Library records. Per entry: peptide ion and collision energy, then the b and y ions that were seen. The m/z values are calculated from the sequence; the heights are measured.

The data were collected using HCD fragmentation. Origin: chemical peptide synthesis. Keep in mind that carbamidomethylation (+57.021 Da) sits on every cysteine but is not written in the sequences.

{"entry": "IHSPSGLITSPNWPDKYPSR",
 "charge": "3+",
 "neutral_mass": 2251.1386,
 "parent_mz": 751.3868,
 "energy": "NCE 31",
 "mz_values": [175.119, 251.150, 338.182, 359.204, 383.198, 431.725, 522.267, 630.312, 650.362, 673.828, 692.373, 724.352, 765.389, 780.894, 805.457, 862.442, 865.947, 909.463, 957.989, 1001.505, 1048.521, 1204.632, 1259.617, 1346.649, 1447.696],
 "intensity_values": [133, 999, 525, 215, 29, 151, 128, 226, 176, 118, 85, 110, 81, 75, 50, 526, 43, 48, 516, 475, 74, 74, 277, 111, 180],
 "assignment": ["y1", "b2", "b3", "y3", "y6^2", "y7^2", "y4", "y10^2", "y5", "y11^2", "b7", "y12^2", "y6", "y13^2", "b8", "y7", "y15^2", "y16^2", "y17^2", "y18^2", "y8", "b12", "y10", "y11", "y12"]}

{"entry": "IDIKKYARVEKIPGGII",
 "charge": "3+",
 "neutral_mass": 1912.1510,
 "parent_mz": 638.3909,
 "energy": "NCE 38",
 "mz_values": [132.102, 229.118, 245.186, 302.207, 342.202, 456.282, 470.297, 494.801, 569.366, 598.392, 608.856, 672.904, 722.438, 729.446, 761.456, 777.972, 786.485, 832.493, 834.993, 843.027, 900.541, 988.594, 1087.662, 1216.705, 1315.773, 1344.800, 1457.884],
 "intensity_values": [999, 889, 311, 40, 111, 745, 58, 116, 45, 68, 190, 614, 219, 431, 74, 84, 386, 133, 306, 109, 71, 394, 56, 140, 52, 231, 81],
 "assignment": ["y1", "b2", "y2", "y3", "b3", "y5", "b4", "b8^2", "y6", "b5", "b10^2", "b11^2", "y13^2", "b12^2", "b6", "b13^2", "y14^2", "b7", "b15^2", "y15^2", "y16^2", "b8", "b9", "b10", "y12", "b11", "b12"]}

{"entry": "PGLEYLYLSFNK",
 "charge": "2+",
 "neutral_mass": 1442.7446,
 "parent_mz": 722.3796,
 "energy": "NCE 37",
 "mz_values": [147.113, 155.081, 261.156, 268.166, 397.208, 408.224, 495.256, 560.271, 608.340, 673.356, 771.404, 836.419, 884.488, 1047.551, 1176.594, 1289.678, 1346.699],
 "intensity_values": [185, 999, 400, 465, 392, 222, 405, 214, 193, 135, 246, 77, 124, 107, 70, 27, 66],
 "assignment": ["y1", "b2", "y2", "b3", "b4", "y3", "y4", "b5", "y5", "b6", "y6", "b7", "y7", "y8", "y9", "y10", "y11"]}

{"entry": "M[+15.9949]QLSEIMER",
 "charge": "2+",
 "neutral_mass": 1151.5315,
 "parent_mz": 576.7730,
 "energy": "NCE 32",
 "mz_values": [175.119, 276.101, 304.162, 339.168, 389.185, 435.202, 476.217, 548.286, 677.329, 764.361, 877.445, 1005.503],
 "intensity_values": [254, 429, 82, 44, 230, 196, 15, 238, 164, 999, 760, 83],
 "assignment": ["y1", "b2", "y2", "y5^2", "b3", "y3", "b4", "y4", "y5", "y6", "y7", "y8"]}

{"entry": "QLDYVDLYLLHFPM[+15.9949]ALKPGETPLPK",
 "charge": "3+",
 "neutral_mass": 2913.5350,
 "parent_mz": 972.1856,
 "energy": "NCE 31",
 "mz_values": [147.113, 242.150, 244.166, 357.177, 454.302, 520.240, 555.350, 619.309, 697.889, 734.336, 771.423, 838.467, 839.953, 847.420, 896.495, 953.037, 966.562, 1034.569, 1091.111, 1123.567, 1148.624, 1198.158, 1279.654, 1279.690, 1337.203, 1394.771, 1678.899],
 "intensity_values": [89, 999, 823, 934, 311, 227, 167, 61, 174, 127, 174, 766, 372, 78, 248, 204, 206, 189, 157, 137, 476, 237, 278, 278, 418, 412, 83],
 "assignment": ["y1", "b2", "y2", "b3", "y4", "b4", "y5", "b5", "y13^2", "b6", "y14^2", "y8", "y15^2", "b7", "y16^2", "y17^2", "y9", "y18^2", "y19^2", "b9", "y20^2", "y21^2", "b22^2", "y22^2", "y23^2", "y13", "y15"]}

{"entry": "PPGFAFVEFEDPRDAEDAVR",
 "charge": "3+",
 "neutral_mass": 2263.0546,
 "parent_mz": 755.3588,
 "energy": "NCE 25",
 "mz_values": [175.119, 195.113, 252.134, 345.224, 399.203, 460.251, 470.240, 514.760, 572.273, 617.308, 660.331, 710.329, 716.377, 745.359, 774.850, 775.358, 802.873, 824.384, 845.419, 897.918, 960.426, 1028.512, 1035.482, 1045.479, 1084.008, 1121.530, 1236.557],
 "intensity_values": [11, 3, 1, 27, 5, 4, 6, 999, 7, 5, 4, 10, 7, 2, 4, 7, 3, 6, 7, 7, 11, 3, 8, 4, 10, 3, 159],
 "assignment": ["y1", "b2", "b3", "y3", "b4", "y4", "b5", "y9^2", "y10^2", "b6", "y6", "y12^2", "b7", "b13^2", "y13^2", "y7", "b14^2", "y14^2", "b8", "y15^2", "b17^2", "y9", "y18^2", "b19^2", "y19^2", "b10", "b11"]}

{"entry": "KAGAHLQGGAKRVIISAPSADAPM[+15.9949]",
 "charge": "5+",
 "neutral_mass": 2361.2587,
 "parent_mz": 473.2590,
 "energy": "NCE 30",
 "mz_values": [110.071, 166.053, 200.139, 233.132, 263.106, 289.674, 328.198, 334.143, 353.703, 382.214, 392.563, 410.725, 425.586, 446.243, 449.170, 463.281, 465.257, 500.976, 510.291, 520.207, 529.986, 553.665, 578.341, 586.016, 588.341, 607.239, 615.027, 637.876, 677.048, 694.418, 704.292, 706.399, 750.960, 794.476, 829.994],
 "intensity_values": [34, 267, 12, 33, 999, 16, 12, 56, 71, 16, 9, 8, 13, 8, 13, 72, 102, 63, 104, 17, 176, 332, 53, 13, 10, 11, 33, 23, 33, 65, 41, 16, 49, 92, 136],
 "assignment": ["immonium H", "y1", "b2", "b5^2", "y2", "b6^2", "b4", "y3", "b7^2", "b8^2", "b12^3", "b9^2", "b13^3", "b10^2", "y4", "b14^3", "b5", "b15^3", "b11^2", "y5", "b16^3", "b17^3", "b6", "b18^3", "b12^2", "y6", "b19^3", "b13^2", "b21^3", "b14^2", "y7", "b7", "b15^2", "b16^2", "b17^2"]}

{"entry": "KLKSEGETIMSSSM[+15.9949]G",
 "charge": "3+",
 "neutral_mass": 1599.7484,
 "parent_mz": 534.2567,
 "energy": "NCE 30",
 "mz_values": [223.075, 242.186, 310.107, 370.281, 386.714, 397.139, 437.237, 484.171, 493.779, 559.300, 586.356, 602.816, 615.211, 643.377, 646.332, 689.848, 772.420, 873.468, 986.552, 1117.592],
 "intensity_values": [999, 156, 349, 83, 135, 87, 442, 75, 802, 748, 43, 308, 123, 46, 147, 179, 260, 400, 272, 83],
 "assignment": ["y2", "b2", "y3", "b3", "b7^2", "y4", "b8^2", "y5", "b9^2", "b10^2", "b5", "b11^2", "y6", "b6", "b12^2", "b13^2", "b7", "b8", "b9", "b10"]}

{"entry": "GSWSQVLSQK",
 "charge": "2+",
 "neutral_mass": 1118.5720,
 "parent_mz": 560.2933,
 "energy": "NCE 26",
 "mz_values": [145.061, 147.113, 275.171, 331.140, 362.203, 395.227, 418.172, 475.287, 488.267, 531.783, 546.231, 574.356, 645.299, 702.414, 758.383, 789.446, 845.415, 975.526],
 "intensity_values": [55, 145, 64, 70, 552, 13, 75, 301, 378, 58, 27, 320, 71, 341, 98, 999, 19, 174],
 "assignment": ["b2", "y1", "y2", "b3", "y3", "y7^2", "b4", "y4", "y8^2", "y9^2", "b5", "y5", "b6", "y6", "b7", "y7", "b8", "y8"]}

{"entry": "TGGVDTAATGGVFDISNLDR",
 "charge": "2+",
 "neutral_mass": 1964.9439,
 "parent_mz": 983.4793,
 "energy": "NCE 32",
 "mz_values": [159.076, 175.119, 216.098, 290.146, 315.166, 403.230, 430.193, 517.273, 531.241, 602.278, 604.305, 673.315, 717.389, 832.416, 979.484, 1078.553, 1135.574, 1192.596, 1293.643, 1364.680, 1435.718, 1536.765, 1651.792],
 "intensity_values": [105, 641, 145, 125, 144, 106, 155, 72, 124, 144, 354, 80, 530, 294, 478, 145, 282, 999, 916, 796, 316, 200, 182],
 "assignment": ["b2", "y1", "b3", "y2", "b4", "y3", "b5", "y4", "b6", "b7", "y5", "b8", "y6", "y7", "y8", "y9", "y10", "y11", "y12", "y13", "y14", "y15", "y16"]}

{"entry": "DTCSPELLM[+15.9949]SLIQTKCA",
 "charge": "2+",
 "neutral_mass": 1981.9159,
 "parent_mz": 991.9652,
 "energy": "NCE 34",
 "mz_values": [217.082, 250.086, 377.113, 378.181, 464.145, 479.228, 607.287, 720.371, 760.397, 833.455, 920.487, 1067.522, 1180.606],
 "intensity_values": [760, 999, 276, 824, 291, 988, 867, 603, 597, 243, 558, 347, 388],
 "assignment": ["b2", "y2", "b3", "y3", "b4", "y4", "y5", "y6", "y13^2", "y7", "y8", "y9", "y10"]}

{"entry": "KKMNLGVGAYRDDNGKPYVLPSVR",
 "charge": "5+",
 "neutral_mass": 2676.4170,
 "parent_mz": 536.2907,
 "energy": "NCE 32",
 "mz_values": [129.102, 175.119, 229.640, 251.644, 257.197, 274.187, 286.182, 308.186, 335.716, 336.697, 361.219, 386.231, 388.238, 417.248, 458.272, 465.774, 483.582, 487.256, 502.281, 529.821, 571.356, 593.644, 615.354, 615.365, 615.653, 617.323, 636.331, 669.353, 670.007, 670.425, 672.386, 688.360, 703.030, 724.869, 730.381, 771.455, 810.402, 833.488, 874.449, 930.541],
 "intensity_values": [771, 204, 169, 7, 27, 23, 79, 21, 6, 38, 83, 39, 19, 10, 999, 360, 7, 35, 51, 11, 300, 18, 54, 54, 10, 48, 322, 97, 58, 225, 119, 126, 15, 16, 23, 14, 34, 97, 26, 352],
 "assignment": ["b2^2", "y1", "y4^2", "b4^2", "b2", "y2", "y5^2", "b5^2", "y6^2", "b6^2", "y3", "b7^2", "b3", "y7^2", "y4", "y8^2", "b13^3", "y13^3", "b4", "y9^2", "y5", "y15^3", "y11^2", "b5", "b17^3", "y16^3", "y17^3", "y18^3", "b18^3", "y6", "b6", "y19^3", "b19^3", "b13^2", "y13^2", "b7", "b15^2", "y7", "b16^2", "y8"]}

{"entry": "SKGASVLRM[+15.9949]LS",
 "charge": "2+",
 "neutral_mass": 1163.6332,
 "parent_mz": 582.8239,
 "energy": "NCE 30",
 "mz_values": [106.050, 216.134, 219.134, 273.156, 344.193, 366.169, 400.243, 431.225, 473.761, 522.270, 530.293, 530.303, 539.308, 635.354, 643.377, 734.423, 799.478, 821.455, 892.492, 946.514, 949.514],
 "intensity_values": [9, 556, 23, 62, 101, 23, 15, 37, 96, 117, 334, 334, 216, 164, 30, 114, 28, 291, 127, 15, 999],
 "assignment": ["y1", "b2", "y2", "b3", "b4", "y3", "b8^2", "b5", "b9^2", "y4", "b6", "b10^2", "y10^2", "y5", "b7", "y6", "b8", "y7", "y8", "b9", "y9"]}

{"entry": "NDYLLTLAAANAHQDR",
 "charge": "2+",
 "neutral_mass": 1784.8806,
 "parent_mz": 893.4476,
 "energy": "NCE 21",
 "mz_values": [175.119, 230.077, 290.146, 393.140, 418.204, 506.225, 555.263, 584.297, 619.309, 626.300, 640.839, 697.381, 720.356, 740.343, 778.913, 811.381, 833.440, 882.418, 904.477, 953.455, 975.515, 1046.552, 1066.539, 1167.587, 1231.632, 1280.671, 1368.691, 1393.755, 1496.749, 1611.776],
 "intensity_values": [111, 37, 65, 368, 133, 414, 195, 40, 258, 127, 143, 139, 225, 308, 282, 474, 132, 846, 214, 999, 107, 89, 377, 668, 126, 292, 76, 96, 62, 59],
 "assignment": ["y1", "b2", "y2", "b3", "y3", "b4", "y4", "y11^2", "b5", "y5", "y12^2", "y13^2", "b6", "y6", "y14^2", "y7", "b7", "y8", "b8", "y9", "b9", "b10", "y10", "y11", "b12", "y12", "b13", "y13", "b14", "b15"]}